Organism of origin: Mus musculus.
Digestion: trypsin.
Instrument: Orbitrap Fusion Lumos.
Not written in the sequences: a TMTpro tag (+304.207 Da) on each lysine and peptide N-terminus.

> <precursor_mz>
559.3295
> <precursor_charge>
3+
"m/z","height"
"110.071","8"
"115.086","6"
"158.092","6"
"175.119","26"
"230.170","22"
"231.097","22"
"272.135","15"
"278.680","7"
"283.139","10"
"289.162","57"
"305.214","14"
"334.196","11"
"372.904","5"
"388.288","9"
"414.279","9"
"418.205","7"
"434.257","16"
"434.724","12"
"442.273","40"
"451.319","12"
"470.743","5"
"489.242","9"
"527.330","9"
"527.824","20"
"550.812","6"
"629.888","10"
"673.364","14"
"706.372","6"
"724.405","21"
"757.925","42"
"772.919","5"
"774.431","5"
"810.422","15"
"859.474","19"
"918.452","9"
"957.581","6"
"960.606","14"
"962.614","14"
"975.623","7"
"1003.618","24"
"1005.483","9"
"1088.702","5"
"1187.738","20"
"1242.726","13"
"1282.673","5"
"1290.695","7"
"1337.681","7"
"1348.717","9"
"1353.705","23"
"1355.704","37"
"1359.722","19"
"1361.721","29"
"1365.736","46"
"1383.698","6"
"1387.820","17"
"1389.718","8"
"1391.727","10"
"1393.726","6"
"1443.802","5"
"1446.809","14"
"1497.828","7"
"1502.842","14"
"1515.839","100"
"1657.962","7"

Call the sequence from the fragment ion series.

Precursor (3+) at m/z 559.3295: neutral mass 1674.967 Da.

Take water plus a proton (19.018) as the start and read the y series from the C-terminus:
y1 175.119: +156.101 = R
y2 289.162: +114.043 = N
y3 418.205: +129.043 = E
y4 489.242: +71.037 = A
y6 673.364: +184.122 = perhaps A + L/I (order unknown)
y7 810.422: +137.058 = H
y8 1242.726: +432.304 = K(+304.21)
The last y ion falls 433.25 short of MH+, which corresponds to E with the terminal +304.21

From a start of one proton (1.007), the b ions read from the N-terminal end:
b1 434.257: +433.250 = E with the terminal +304.21
b3 1003.618: +569.361 = perhaps H + K(+304.21) (order unknown)
b5 1187.738: +184.120 = perhaps A + L/I (order unknown)
b7 1387.820: +200.082 = perhaps A + E (order unknown)
(MH+ - H2O) less the final b ion: 270.14 = perhaps N + R (order unknown)

From these steps alone: EKH<184.120>AENR.

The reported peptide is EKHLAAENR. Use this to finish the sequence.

- LA: calculated 184.121, observed 184.120
Peptide mass: 1674.966 Da (calculated).

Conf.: confident, 99%
Fragment assignments:
175.119 → y(1)
289.162 → y(2)
418.205 → y(3)
489.242 → y(4)
673.364 → y(6)
810.422 → y(7)
1242.726 → y(8)
434.257 → b(1)
1003.618 → b(3)
1187.738 → b(5)
629.888 → b(6)++
1387.820 → b(7)
158.092 → y(1)-NH3
272.135 → y(2)-NH3
975.623 → a(3)
110.071 → imm(H)
305.214 → cleaved tag